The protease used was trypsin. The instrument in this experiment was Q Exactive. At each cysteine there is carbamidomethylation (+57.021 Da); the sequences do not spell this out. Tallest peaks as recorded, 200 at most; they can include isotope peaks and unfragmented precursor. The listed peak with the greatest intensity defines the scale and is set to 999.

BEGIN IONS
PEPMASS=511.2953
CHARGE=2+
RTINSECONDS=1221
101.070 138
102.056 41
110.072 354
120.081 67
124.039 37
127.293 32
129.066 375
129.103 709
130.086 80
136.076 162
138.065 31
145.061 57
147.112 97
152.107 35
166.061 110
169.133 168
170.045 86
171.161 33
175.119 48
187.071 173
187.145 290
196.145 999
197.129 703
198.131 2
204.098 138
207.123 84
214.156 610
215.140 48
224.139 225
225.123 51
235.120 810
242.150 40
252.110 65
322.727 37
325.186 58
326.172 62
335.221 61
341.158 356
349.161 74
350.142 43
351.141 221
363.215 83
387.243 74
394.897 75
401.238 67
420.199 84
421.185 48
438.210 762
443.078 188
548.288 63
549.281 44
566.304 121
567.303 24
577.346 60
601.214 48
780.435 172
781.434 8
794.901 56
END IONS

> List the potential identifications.
QITIKPHNA (0.99)

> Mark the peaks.
204.098 [y2]; 341.158 [y3]; 438.210 [y4]; 566.304 [y5]; 780.435 [y7]; 242.150 [b2]; 187.071 [y2-NH3]; 420.199 [y4-H2O]; 421.185 [y4-NH3]; 549.281 [y5-NH3]; 224.139 [b2-H2O]; 225.123 [b2-NH3]; 325.186 [b3-H2O]; 326.172 [b3-NH3]; 401.238 [b7-NH3 2+]; 101.070 [a1]; 214.156 [a2]; 349.161 [internal PHN]; 363.215 [internal KPH]; 110.072 [immonium H]; 567.303 [y5 isotope]; 781.434 [y7 isotope]

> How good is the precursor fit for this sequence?
The calculated m/z is 511.2931, so the error is +4.3 ppm.

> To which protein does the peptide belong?
Hsp20/alpha crystallin family protein (FUT82_15025, A0A0B7GWC2, Treponema phagedenis), residues 141 to 149.

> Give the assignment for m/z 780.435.
The peak at m/z 780.435 comes from y7, that is, the last 7 residues (TIKPHNA), charge 1+.

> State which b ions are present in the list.
b2.